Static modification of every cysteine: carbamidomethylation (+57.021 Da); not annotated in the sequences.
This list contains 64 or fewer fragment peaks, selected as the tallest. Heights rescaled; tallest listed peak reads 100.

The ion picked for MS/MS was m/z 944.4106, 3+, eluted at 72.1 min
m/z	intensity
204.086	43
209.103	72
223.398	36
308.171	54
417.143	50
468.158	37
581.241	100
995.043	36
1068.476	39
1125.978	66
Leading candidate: AHVDGDGNVVSVDVREDQGGEDPGM(+15.99)NF, about even, 40%; or AHVDGDGNVVSVDVREDQGGEDP(+15.99)GMNF, less likely, 20%
Precursor neutral mass: 2830.210 Da
Explained peaks for the first candidate:
209.103: b2+
308.171: b3+
417.143: internal DPGM(+15.99)
581.241: y5+
1068.476: b21++
1125.978: b22++

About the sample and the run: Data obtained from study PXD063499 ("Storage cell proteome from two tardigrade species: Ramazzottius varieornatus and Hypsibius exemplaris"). Species in the dataset: Ramazzottius varieornatus and Hypsibius exemplaris. Sample conditions: material: storage cells; treatment: starved 48 h. The digest was prepared with trypsin. The mass spectrometer used was Orbitrap Exploris 480, with HCD as the fragmentation method.